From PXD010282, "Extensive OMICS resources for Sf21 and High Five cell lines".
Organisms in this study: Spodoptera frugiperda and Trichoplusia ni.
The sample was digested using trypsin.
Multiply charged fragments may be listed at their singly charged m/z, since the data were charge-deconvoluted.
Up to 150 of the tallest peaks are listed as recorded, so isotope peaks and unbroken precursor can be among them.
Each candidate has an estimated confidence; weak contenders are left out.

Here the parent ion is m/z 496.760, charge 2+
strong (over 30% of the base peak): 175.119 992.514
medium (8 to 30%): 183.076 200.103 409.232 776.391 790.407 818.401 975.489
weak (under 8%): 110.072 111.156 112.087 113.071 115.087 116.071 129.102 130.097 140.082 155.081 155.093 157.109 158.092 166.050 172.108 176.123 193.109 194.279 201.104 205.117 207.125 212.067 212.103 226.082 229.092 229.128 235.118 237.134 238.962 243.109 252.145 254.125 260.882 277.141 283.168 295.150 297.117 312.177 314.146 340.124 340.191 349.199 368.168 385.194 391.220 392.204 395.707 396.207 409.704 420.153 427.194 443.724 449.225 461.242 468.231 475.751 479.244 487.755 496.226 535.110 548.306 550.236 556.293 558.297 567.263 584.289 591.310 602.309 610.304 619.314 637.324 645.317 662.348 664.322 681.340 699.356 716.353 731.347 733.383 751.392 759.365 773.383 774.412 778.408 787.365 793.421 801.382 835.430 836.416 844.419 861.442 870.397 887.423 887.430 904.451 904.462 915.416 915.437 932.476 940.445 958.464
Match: AQNNRPHR (0.99)
Mods: none
Chemical formula: C39H65N19O12
Calculated monoisotopic mass: 991.5060 Da
Explained intensity: 73%
Cleavages seen: 7 of 7
Termini: one end was not made by the enzyme
Stretches of unproven order: none
Peak annotations: immonium H = 110.072; immonium R-17 = 112.087; y1-18 = 157.109; y1-17 = 158.092; a2 = 172.108; y1 = 175.119; y1 13C = 176.123; b2-17 = 183.076; b2 = 200.103; b2 13C = 201.104; internal-PH-28 = 207.125; internal-NN = 229.092; internal-PH = 235.118; internal-QN = 243.109; y4^2+ = 283.168; y2-17 = 295.150; b3-17 = 297.117; y2 = 312.177; b3 = 314.146; y5^2+ = 340.191; internal-NNR = 385.194; y3-18 = 391.220; y3-17 = 392.204; y3 = 409.232; b7^2+ = 409.704; y7^2+ = 461.242; prec-18^2+ = 487.755; y4-17 = 548.306; a5 = 556.293; b5-17 = 567.263; b5 = 584.289; y5-17 = 662.348; b6-17 = 664.322; b6 = 681.340; y6-17 = 776.391; a7 = 790.407; y6 = 793.421; b7-17 = 801.382; b7 = 818.401; y7-17 = 904.451; prec = 992.514